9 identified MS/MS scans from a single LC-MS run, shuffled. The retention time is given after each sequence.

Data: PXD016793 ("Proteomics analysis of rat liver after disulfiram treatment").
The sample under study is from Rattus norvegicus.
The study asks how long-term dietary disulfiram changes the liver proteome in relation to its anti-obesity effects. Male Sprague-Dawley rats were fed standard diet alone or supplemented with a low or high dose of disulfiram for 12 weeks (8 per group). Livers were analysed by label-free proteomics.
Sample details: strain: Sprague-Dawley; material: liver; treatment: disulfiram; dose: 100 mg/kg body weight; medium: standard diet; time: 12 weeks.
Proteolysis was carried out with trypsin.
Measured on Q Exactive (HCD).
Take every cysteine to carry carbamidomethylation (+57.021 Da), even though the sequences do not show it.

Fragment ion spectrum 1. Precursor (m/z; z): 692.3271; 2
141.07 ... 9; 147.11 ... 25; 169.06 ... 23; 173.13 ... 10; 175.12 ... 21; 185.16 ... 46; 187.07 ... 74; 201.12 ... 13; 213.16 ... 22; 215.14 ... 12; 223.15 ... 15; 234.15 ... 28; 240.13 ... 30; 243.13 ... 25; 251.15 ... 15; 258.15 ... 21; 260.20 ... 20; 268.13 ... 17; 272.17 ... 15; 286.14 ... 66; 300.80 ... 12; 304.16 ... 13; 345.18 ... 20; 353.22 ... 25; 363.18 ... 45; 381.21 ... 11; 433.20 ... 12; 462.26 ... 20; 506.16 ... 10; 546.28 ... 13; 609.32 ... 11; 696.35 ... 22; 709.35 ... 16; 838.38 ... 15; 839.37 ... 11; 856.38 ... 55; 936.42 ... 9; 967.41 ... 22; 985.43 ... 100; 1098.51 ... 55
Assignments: [(147.11, "y1"), (169.06, "b2-H2O"), (185.16, "int VI-CO"), (187.07, "b2"), (213.16, "int VI"), (215.14, "int IE-CO"), (234.15, "y2"), (243.13, "int IE"), (258.15, "a3"), (268.13, "b3-H2O"), (286.14, "b3"), (345.18, "y3-H2O"), (363.18, "y3"), (381.21, "b4-H2O"), (462.26, "y4"), (609.32, "y5"), (696.35, "y6"), (838.38, "y7-H2O"), (856.38, "y7"), (967.41, "y8-H2O"), (985.43, "y8"), (1098.51, "y9")]
Peptide candidates:
  EGVIECSFVQ[Deamidated]SK [firm]
RT (min): 80.1

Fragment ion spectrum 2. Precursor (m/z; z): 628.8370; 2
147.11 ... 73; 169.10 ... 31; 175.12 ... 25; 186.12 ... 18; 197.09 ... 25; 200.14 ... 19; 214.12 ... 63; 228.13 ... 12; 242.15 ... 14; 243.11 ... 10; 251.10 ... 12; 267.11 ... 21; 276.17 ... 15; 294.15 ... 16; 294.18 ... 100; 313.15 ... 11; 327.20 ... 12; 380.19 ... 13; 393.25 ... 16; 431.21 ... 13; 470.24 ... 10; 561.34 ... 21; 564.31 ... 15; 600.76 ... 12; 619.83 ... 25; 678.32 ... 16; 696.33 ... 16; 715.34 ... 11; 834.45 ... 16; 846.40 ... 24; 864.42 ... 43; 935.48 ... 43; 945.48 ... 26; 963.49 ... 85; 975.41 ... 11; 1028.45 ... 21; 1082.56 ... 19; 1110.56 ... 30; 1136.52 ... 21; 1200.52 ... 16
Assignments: [(147.11, "y1"), (169.10, "int PA"), (276.17, "y2-H2O"), (294.18, "y2"), (393.25, "y3"), (470.24, "b4"), (561.34, "y5"), (564.31, "y10^2"), (619.83, "parent-H2O^2"), (678.32, "b6-H2O"), (696.33, "b6"), (846.40, "b8-H2O"), (864.42, "b8"), (945.48, "b9-H2O"), (963.49, "b9"), (1082.56, "a10"), (1110.56, "b10")]
Peptide candidates:
  EPSRPEPAVFK [firm]
RT (min): 58.0

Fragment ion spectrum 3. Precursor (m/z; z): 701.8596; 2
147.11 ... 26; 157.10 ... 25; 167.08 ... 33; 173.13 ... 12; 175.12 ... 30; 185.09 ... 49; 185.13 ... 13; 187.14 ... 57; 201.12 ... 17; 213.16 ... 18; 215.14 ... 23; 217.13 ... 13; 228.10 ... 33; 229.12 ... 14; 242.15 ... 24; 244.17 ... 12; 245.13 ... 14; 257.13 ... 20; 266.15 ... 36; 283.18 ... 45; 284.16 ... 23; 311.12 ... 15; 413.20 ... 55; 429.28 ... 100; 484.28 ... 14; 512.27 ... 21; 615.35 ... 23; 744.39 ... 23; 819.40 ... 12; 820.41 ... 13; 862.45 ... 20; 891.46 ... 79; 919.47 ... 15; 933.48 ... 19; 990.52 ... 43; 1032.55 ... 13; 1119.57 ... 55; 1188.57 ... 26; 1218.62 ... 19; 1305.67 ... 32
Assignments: [(147.11, "y1"), (157.10, "a2"), (167.08, "b2-H2O"), (185.09, "b2"), (201.12, "int VE-CO"), (229.12, "int VE"), (266.15, "b3-H2O"), (283.18, "int PGK"), (284.16, "b3"), (413.20, "b4"), (429.28, "y4"), (484.28, "a5"), (512.27, "b5"), (615.35, "y6"), (744.39, "y7"), (891.46, "y8"), (990.52, "y9"), (1119.57, "y10"), (1218.62, "y11"), (1305.67, "y12")]
Peptide candidates:
  PSVEVFEGEPGKK [good]
RT (min): 97.2

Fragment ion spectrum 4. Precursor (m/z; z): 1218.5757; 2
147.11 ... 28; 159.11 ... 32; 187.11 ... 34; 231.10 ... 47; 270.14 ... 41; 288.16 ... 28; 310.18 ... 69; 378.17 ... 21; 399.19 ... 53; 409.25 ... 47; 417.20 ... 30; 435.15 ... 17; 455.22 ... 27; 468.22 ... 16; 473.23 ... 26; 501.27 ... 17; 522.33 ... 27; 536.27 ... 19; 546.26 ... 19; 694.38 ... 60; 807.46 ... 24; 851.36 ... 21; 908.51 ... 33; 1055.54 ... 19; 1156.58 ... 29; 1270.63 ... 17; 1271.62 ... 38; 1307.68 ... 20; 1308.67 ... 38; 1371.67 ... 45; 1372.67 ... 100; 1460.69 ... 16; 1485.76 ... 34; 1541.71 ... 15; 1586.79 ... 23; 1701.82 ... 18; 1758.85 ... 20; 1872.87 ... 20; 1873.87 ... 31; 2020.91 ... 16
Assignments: [(147.11, "y1"), (159.11, "a2"), (187.11, "b2"), (231.10, "int TE"), (270.14, "b3-H2O"), (288.16, "b3"), (310.18, "y2"), (378.17, "int TEF"), (399.19, "b4-H2O"), (409.25, "y3"), (417.20, "b4"), (522.33, "y4"), (546.26, "b5-H2O"), (694.38, "y6"), (807.46, "y7"), (908.51, "y8"), (1055.54, "y9"), (1156.58, "y10"), (1271.62, "y11"), (1308.67, "y12-CH4SO"), (1372.67, "y12"), (1485.76, "y13"), (1586.79, "y14"), (1701.82, "y15"), (1758.85, "y16"), (1872.87, "y17"), (1873.87, "y17+i")]
Peptide candidates:
  SVTEFNGDTITN[Deamidated]TM[Oxidation]TLGDIVYK [good]
RT (min): 125.9

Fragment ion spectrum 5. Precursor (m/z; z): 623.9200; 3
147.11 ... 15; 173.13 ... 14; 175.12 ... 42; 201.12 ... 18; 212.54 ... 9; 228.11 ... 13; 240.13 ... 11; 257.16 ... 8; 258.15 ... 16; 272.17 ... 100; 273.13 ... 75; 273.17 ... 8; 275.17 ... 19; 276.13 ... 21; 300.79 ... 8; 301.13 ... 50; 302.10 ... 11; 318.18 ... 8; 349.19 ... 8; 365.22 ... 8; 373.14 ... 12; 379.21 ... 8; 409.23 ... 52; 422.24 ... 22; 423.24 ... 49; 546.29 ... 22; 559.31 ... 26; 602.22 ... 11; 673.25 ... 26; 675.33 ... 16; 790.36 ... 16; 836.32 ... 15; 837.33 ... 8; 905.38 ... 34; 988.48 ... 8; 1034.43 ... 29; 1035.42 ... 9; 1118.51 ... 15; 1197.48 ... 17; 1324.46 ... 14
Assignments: [(175.12, "y1"), (272.17, "y2"), (273.13, "a2"), (301.13, "b2"), (302.10, "int N[Deamidated]GE"), (373.14, "int N[Deamidated]GEA"), (409.23, "y3"), (546.29, "y4"), (602.22, "b5"), (673.25, "b6"), (675.33, "y5"), (790.36, "y6"), (836.32, "b7"), (905.38, "y7"), (1034.43, "y8"), (1197.48, "y9"), (1324.46, "b11")]
Peptide candidates:
  HYN[Deamidated]GEAYEDDEHHPR [good]
RT (min): 29.5

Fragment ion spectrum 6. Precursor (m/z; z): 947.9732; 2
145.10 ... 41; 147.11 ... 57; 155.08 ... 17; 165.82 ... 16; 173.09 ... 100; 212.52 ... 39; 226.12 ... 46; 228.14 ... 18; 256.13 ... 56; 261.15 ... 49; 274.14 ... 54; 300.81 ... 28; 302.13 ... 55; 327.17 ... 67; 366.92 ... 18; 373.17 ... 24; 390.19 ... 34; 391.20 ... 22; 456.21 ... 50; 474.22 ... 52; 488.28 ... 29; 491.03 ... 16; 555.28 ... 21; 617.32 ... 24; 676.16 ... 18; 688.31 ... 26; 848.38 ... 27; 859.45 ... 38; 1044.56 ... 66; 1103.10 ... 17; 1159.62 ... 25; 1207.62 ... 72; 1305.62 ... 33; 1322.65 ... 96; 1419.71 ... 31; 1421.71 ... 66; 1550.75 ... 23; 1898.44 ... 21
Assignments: [(145.10, "a2"), (147.11, "y1"), (155.08, "b2-H2O"), (173.09, "b2"), (228.14, "int NL"), (256.13, "b3-H2O"), (261.15, "y2"), (274.14, "b3"), (302.13, "int TAE"), (327.17, "b4-H2O"), (373.17, "int ATAE"), (456.21, "b5-H2O"), (474.22, "b5"), (488.28, "y4"), (555.28, "b6-H2O"), (617.32, "y5"), (688.31, "b7"), (859.45, "y7"), (1044.56, "y9"), (1207.62, "y10"), (1305.62, "y11-NH3"), (1322.65, "y11"), (1421.71, "y12"), (1550.75, "y13")]
Peptide candidates:
  TATAEVDYGKLEENLNK [firm]
RT (min): 81.0

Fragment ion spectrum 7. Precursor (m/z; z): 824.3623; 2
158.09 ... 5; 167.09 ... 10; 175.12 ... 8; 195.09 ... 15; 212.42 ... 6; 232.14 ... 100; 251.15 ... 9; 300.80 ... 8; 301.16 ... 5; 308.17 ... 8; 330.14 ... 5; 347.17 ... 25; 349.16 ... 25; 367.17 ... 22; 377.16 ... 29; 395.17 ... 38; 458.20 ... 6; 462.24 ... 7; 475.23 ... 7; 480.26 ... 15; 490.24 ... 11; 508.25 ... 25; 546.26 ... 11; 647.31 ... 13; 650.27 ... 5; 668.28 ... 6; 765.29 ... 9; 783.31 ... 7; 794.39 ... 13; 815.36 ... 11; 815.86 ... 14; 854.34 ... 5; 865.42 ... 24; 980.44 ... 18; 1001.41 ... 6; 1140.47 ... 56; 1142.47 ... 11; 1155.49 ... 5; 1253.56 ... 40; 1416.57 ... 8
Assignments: [(158.09, "y1-NH3"), (167.09, "int GH-CO"), (175.12, "y1"), (195.09, "int GH"), (232.14, "y2"), (251.15, "int HL"), (308.17, "int GHL"), (330.14, "y3-NH3"), (347.17, "y3"), (367.17, "a4"), (377.16, "b4-H2O"), (395.17, "b4"), (458.20, "y4-NH3"), (475.23, "y4"), (480.26, "a5"), (490.24, "b5-H2O"), (508.25, "b5"), (546.26, "y5"), (647.31, "y6"), (650.27, "b6-H2O"), (668.28, "b6"), (765.29, "b7-H2O"), (783.31, "b7"), (794.39, "y7"), (815.36, "parent-H2O^2"), (815.86, "parent-NH3^2"), (854.34, "b8"), (865.42, "y8"), (980.44, "y9"), (1001.41, "b9"), (1140.47, "y10"), (1155.49, "b11-H2O"), (1253.56, "y11"), (1416.57, "b13")]
Peptide candidates:
  EAGHLCDAFTAQN[Deamidated]GR [firm]
RT (min): 59.0

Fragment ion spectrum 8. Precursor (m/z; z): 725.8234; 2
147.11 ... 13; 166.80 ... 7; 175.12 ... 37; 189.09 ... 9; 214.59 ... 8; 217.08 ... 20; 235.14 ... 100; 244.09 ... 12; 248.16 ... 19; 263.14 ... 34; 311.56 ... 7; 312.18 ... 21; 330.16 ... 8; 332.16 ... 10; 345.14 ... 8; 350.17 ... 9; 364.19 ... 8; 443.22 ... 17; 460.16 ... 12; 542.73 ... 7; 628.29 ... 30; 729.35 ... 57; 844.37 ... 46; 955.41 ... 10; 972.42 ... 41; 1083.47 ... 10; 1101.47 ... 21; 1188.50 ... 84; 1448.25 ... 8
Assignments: [(175.12, "y1"), (189.09, "int SE-CO"), (217.08, "int SE"), (235.14, "a2"), (244.09, "int QD"), (263.14, "b2"), (312.18, "y2"), (332.16, "b3-H2O"), (345.14, "int SEQ"), (350.17, "b3"), (443.22, "y3"), (460.16, "int SEQD"), (542.73, "y9-NH3^2"), (628.29, "y5"), (729.35, "y6"), (844.37, "y7"), (955.41, "y8-NH3"), (972.42, "y8"), (1083.47, "y9-H2O"), (1101.47, "y9"), (1188.50, "y10")]
Peptide candidates:
  VYSEQDTGQMHR [firm]
RT (min): 50.5

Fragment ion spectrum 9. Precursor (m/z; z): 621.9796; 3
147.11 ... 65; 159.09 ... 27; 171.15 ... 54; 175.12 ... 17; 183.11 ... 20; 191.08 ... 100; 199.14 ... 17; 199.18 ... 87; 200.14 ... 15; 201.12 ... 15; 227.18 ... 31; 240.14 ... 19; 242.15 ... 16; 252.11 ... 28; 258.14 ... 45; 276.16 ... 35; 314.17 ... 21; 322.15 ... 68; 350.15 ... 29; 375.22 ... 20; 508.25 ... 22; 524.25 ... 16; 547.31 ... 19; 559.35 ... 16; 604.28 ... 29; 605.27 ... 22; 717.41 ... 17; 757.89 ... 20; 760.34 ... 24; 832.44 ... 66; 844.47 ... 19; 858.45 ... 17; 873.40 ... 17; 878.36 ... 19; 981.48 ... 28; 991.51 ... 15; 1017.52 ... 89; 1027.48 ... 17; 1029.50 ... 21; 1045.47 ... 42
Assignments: [(147.11, "y1"), (159.09, "W immonium"), (242.15, "int GIA"), (258.14, "y2-H2O"), (276.16, "y2"), (322.15, "a2"), (350.15, "b2"), (375.22, "y3"), (524.25, "int KEEH"), (559.35, "y5"), (757.89, "y13^2"), (844.47, "y8"), (873.40, "b6")]
Peptide candidates:
  YWKEEHFN[Deamidated]GIALVEK [good]
RT (min): 92.3